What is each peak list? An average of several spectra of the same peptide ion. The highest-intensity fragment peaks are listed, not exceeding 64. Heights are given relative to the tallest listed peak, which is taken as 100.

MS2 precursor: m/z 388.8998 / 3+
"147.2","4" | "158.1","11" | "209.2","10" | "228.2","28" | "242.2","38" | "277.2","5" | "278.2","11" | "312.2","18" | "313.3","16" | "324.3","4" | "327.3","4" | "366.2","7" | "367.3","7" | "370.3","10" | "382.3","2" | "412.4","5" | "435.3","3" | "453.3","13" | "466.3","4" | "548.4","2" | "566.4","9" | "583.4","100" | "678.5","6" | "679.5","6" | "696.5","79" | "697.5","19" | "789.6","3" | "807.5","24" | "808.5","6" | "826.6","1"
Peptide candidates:
- VAAVQLLSAHR 99%
Monoisotopic mass: 1163.6775 Da
Residues whose order the peaks leave open: V1-A3, V4-Q5, L7-A9, H10-R11
What each peak is:
"147.2","4" [unknown] | "158.1","11" [y1-NH3] | "209.2","10" [unknown] | "228.2","28" [unknown] | "242.2","38" [b3] | "277.2","5" [unknown] | "278.2","11" [unknown] | "312.2","18" [y2] | "313.3","16" [unknown] | "324.3","4" [unknown] | "327.3","4" [unknown] | "366.2","7" [y3-NH3] | "367.3","7" [unknown] | "370.3","10" [unknown] | "382.3","2" [unknown] | "412.4","5" [unknown] | "435.3","3" [unknown] | "453.3","13" [y4-NH3 or y8-H2O^2] | "466.3","4" [unknown] | "548.4","2" [unknown] | "566.4","9" [y5-NH3] | "583.4","100" [y5] | "678.5","6" [unknown] | "679.5","6" [y6-NH3] | "696.5","79" [y6] | "697.5","19" [y6+i] | "789.6","3" [unknown] | "807.5","24" [y7-NH3] | "808.5","6" [y7-NH3+i] | "826.6","1" [unknown]

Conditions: Organism: Zea mays. The fragmentation method was HCD. Expect fragment mass errors of up to 0.5 m/z.